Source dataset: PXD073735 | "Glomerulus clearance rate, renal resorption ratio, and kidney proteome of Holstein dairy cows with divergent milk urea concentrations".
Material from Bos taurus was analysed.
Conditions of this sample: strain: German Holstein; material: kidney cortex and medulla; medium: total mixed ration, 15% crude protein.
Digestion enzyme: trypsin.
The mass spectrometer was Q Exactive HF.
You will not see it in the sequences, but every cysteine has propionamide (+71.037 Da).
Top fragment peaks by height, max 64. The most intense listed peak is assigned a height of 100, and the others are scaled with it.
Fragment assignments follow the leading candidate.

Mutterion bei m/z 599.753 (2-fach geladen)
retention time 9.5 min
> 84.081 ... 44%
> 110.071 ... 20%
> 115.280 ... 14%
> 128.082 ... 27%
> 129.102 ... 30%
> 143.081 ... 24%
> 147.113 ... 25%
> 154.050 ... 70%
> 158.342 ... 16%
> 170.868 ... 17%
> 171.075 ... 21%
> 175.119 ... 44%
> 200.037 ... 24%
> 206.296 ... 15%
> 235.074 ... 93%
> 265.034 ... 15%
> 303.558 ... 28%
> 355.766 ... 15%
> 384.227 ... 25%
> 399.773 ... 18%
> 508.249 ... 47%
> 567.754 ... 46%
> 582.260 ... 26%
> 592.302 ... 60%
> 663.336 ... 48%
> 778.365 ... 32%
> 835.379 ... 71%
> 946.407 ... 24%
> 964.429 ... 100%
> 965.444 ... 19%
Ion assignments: 175.12 y1+ | 592.30 y6+ | 663.34 y7+ | 778.37 y8+ | 835.38 y9+ | 964.43 y10+ | 235.07 b2+ | 946.41 y10-H2O+ | 171.08 b2-CH4SO+ | 567.75 precursor-CH4SO++
Ranked matches:
1. SM(ox)EGDAGTATSR [0.99]
PTMs: oxidation on M2
Monoisotopic mass: 1197.4932 Da
Matched intensity: 51%
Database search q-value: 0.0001
Species: Bos taurus